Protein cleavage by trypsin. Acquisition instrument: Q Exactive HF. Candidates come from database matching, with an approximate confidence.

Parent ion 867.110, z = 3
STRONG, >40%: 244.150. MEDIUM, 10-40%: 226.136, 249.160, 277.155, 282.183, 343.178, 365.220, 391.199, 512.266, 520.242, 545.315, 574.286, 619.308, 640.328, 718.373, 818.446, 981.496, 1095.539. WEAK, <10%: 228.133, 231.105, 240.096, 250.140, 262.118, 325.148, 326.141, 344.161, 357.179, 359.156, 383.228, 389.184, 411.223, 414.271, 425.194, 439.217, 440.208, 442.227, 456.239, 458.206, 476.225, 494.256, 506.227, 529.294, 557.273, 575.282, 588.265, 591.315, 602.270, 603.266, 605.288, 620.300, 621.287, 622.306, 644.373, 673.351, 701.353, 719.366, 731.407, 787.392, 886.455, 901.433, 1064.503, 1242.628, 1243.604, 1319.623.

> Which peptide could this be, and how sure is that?
YLNEVVPALTEQFNYSSVMAVPK [very strong]

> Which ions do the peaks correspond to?
249.160: a2
277.155: b2
282.183: PAL internal
357.179: LNE internal
359.156: TEQ internal
383.228: PALT internal
389.184: SVMA internal
391.199: b3
414.271: y4
442.227: NEVV internal
506.227: TEQF internal
520.242: b4
545.315: y5
591.315: a5
602.270: b5-17
619.308: b5
640.328: PALTEQ internal
644.373: y6
701.353: b6-17
718.373: b6
731.407: y7
818.446: y8
886.455: b8
981.496: y9
1095.539: y10
1242.628: y11

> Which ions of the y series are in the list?
y4, y5, y6, y7, y8, y9, y10 and y11.

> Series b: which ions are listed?
b2, b3, b4, b5, b6 and b8.

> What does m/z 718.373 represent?
Ion: b6. m/z: 718.373. Corresponds to the first 6 residues (YLNEVV), charge 1+.

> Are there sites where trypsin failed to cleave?
There are none.